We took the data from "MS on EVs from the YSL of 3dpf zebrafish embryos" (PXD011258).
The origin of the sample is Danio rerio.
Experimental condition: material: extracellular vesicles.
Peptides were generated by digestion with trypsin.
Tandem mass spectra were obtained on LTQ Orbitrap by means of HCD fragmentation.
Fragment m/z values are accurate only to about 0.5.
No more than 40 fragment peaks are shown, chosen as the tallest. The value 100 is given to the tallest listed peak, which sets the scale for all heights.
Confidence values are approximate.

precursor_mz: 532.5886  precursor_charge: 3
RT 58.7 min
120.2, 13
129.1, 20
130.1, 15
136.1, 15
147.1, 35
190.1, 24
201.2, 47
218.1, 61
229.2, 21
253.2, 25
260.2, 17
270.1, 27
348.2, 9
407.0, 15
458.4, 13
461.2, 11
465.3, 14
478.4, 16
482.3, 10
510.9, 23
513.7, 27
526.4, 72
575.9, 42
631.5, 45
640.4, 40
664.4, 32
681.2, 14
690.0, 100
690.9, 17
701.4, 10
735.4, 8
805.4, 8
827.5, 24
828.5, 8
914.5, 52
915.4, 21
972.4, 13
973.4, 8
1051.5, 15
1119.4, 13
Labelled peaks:
147.1  y1
260.2  y2
478.4  y4
664.4  y6
827.5  y7
914.5  y8
1051.5  y9
526.4  y9(2+)
575.9  y10(2+)
640.4  y11(2+)
690.0  y12(2+)
513.7  y13(3+)
218.1  b2
129.1  y1-18
461.2  y4-17
631.5  y11-18(2+)
190.1  a2
120.2  F immonium
136.1  Y immonium
828.5  y7+i
915.4  y8+i
Top hit: GC[Carbamidomethyl]VEVHSYN[Deamidated]AAFIK
Confidence in the match: near certain
Calculated mass: 1594.7450 Da
Backbone bonds with an ion: 11 of 13
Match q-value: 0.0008
Organism: Danio rerio
Neutral mass: 1594.744 Da